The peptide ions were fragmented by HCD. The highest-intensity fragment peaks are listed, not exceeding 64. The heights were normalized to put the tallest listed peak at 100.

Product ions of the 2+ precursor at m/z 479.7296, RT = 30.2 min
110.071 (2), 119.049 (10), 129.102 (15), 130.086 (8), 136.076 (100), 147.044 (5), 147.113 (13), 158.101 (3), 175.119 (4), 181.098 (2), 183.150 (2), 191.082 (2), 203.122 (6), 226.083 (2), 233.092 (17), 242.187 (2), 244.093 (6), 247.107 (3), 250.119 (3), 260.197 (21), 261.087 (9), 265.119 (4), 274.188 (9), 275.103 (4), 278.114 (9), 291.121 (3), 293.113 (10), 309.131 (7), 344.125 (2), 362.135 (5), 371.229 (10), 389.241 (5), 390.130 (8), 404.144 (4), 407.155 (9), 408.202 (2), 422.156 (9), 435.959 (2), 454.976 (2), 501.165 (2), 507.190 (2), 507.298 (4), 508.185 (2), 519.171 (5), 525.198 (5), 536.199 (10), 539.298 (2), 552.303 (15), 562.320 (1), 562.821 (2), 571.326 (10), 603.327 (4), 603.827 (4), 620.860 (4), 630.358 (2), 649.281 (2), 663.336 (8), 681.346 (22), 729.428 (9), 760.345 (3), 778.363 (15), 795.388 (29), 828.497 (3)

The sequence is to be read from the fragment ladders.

Neutral mass 957.445 Da (precursor m/z 479.7296, 2+).

y series, C-terminal end first, starting from the mass of water plus a proton (19.018):
y1 147.113: +128.095 = K
y2 260.197: +113.084 = L/I
y3 389.241: +129.044 = E
y4 552.303: +163.062 = Y
y5 681.346: +129.043 = E
y6 795.388: +114.042 = N
What remains between the final y ion and the whole peptide (MH+)? 163.06 = Y

Starting from a proton (1.007), the b series reads from the N-terminus:
b2 278.114: +277.107 = maybe N + Y; order not shown
b3 407.155: +129.041 = E

YNEYEIK is the matched peptide, and its calculated mass is 957.444 Da. The masses do not tell L from I, so that choice is not read from the ladders.

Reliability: 99%
Interpreted peaks: 136.076 Imm-Y; 795.388 y6; 681.346 y5; 260.197 y2; 129.102 y1-H2O; 778.363 y6-NH3; 552.303 y4; 147.113 y1; 371.229 y3-H2O; 536.199 internal-NEYE; 293.113 internal-EY; 261.087 b2-NH3; 407.155 b3; 422.156 internal-EYE; 278.114 b2; 390.130 b3-NH3; 663.336 y5-H2O; 130.086 y1-NH3; 244.093 internal-NE; 389.241 y3; 265.119 internal-EY-CO; 404.144 internal-EYE-H2O; 275.103 internal-EY-H2O; 250.119 a2; 242.187 y2-H2O; 226.083 internal-NE-H2O